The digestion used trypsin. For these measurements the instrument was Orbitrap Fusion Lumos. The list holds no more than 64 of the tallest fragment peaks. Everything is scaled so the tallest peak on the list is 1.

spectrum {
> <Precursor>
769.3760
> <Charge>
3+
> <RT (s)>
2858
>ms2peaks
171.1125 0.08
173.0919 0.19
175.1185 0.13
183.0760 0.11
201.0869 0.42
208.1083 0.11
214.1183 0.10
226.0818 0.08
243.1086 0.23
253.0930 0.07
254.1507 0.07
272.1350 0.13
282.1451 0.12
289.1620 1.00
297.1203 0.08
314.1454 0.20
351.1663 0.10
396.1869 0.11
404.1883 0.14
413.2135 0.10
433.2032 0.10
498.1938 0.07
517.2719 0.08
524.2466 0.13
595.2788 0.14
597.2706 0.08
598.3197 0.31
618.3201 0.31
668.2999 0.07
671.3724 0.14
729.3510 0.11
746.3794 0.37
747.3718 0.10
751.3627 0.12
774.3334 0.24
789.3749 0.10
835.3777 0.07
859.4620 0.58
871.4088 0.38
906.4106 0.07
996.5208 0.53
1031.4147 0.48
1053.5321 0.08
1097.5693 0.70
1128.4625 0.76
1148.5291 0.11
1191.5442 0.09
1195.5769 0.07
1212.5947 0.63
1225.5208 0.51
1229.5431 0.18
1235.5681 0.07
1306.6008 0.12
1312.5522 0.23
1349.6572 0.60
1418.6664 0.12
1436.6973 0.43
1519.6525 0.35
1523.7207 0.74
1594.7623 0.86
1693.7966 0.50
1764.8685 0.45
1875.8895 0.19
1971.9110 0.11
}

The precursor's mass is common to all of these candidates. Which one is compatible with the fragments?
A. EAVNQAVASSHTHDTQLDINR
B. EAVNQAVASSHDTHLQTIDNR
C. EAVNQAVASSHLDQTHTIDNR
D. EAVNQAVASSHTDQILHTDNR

Answer: B
b and y ions matched: 14 for A, 16 for B, 14 for C and 14 for D.

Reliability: confident
Explained peaks: 175.1185 (y1) | 289.1620 (y2) | 404.1883 (y3) | 517.2719 (y4) | 618.3201 (y5) | 746.3794 (y6) | 859.4620 (y7) | 996.5208 (y8) | 1097.5693 (y9) | 1212.5947 (y10) | 1349.6572 (y11) | 1436.6973 (y12) | 1523.7207 (y13) | 1594.7623 (y14) | 1764.8685 (y16) | 201.0869 (b2) | 272.1350 (y2-NH3) | 729.3510 (y6-NH3) | 1195.5769 (y10-NH3) | 1418.6664 (y12-H2O) | 789.3749 (y14-NH3²⁺) | 1875.8895 (y17-NH3) | 183.0760 (b2-H2O) | 282.1451 (b3-H2O) | 396.1869 (b4-H2O) | 524.2466 (b5-H2O) | 595.2788 (b6-H2O) | 1191.5442 (b12-H2O) | 173.0919 (a2) | 171.1125 (internal AV) | 214.1183 (internal VN) | 243.1086 (internal NQ) | 253.0930 (internal HD) | 314.1454 (internal NQA) | 413.2135 (internal AVNQ)